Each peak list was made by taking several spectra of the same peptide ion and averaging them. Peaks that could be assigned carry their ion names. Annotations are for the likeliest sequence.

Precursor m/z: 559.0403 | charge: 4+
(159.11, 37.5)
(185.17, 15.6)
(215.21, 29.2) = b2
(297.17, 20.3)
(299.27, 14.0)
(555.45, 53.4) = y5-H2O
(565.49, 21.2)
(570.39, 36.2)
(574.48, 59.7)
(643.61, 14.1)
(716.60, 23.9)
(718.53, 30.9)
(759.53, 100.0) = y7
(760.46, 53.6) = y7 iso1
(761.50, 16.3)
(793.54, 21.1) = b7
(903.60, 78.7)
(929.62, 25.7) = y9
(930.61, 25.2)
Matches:
1) ITEAHIQHNMEGLSVQNALK [fairly confident]
PTMs: none | Elemental formula: C95H157N29O31S | Intensity explained: 42% | Backbone bonds with an ion: 4 of 19 | Order taken from the database: I1-T2, E3-Q7, H8-E11, G12-L13, S14-K20

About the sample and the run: The origin of the sample is Zea mays. Fragmented by HCD. Fragment tolerance: 0.5 m/z.